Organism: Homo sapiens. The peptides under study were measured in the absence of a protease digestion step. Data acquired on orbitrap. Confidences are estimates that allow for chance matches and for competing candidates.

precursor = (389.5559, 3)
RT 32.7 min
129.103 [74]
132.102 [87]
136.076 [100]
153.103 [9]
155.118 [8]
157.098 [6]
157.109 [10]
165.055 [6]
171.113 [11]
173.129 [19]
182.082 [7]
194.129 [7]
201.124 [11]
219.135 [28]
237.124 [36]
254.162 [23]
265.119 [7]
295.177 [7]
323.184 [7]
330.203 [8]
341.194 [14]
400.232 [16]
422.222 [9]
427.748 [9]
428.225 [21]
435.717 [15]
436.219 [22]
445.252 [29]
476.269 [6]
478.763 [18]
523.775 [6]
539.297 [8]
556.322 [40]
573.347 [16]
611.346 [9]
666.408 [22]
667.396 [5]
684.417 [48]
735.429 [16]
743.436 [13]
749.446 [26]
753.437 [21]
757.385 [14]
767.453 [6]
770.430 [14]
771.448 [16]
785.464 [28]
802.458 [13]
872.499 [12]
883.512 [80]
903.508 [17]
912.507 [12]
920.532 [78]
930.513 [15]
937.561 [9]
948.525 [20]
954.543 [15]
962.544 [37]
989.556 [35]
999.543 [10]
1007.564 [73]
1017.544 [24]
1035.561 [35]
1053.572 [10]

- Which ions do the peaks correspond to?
  - y1 +L, 132.10
- y2 +S, 219.14
- y5 +KTY, 611.35
- b2 +RP, 254.16
- b3 +S, 341.19
- b4 +S, 428.23
- b5 +K, 556.32
- b6 +K, 684.42
- b7 +T, 785.46
- b8 +Y, 948.53
- b9 +S, 1035.56
- y2-H2O, 201.12
- b3-H2O, 323.18
- b5-NH3, 539.30
- b6-H2O, 666.41
- b6-NH3, 667.40
- b7-H2O, 767.45
- b8-H2O, 930.51
- b9-H2O, 1017.54
- a4, 400.23
- a8, 920.53
- a9, 1007.56
- Y immonium, 136.08

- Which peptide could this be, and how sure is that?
  RPSSKKTYSL
Estimated confidence: secure

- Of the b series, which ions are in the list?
  b2, b3, b4, b5, b6, b7, b8 and b9.

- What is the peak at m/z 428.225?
  What appears at m/z 428.225 is b4, namely the first 4 residues (RPSS), charge 1+.

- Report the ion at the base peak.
  mz=136.076; ion=Y immonium; description=the immonium ion of tyrosine

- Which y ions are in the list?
  y1, y2 and y5.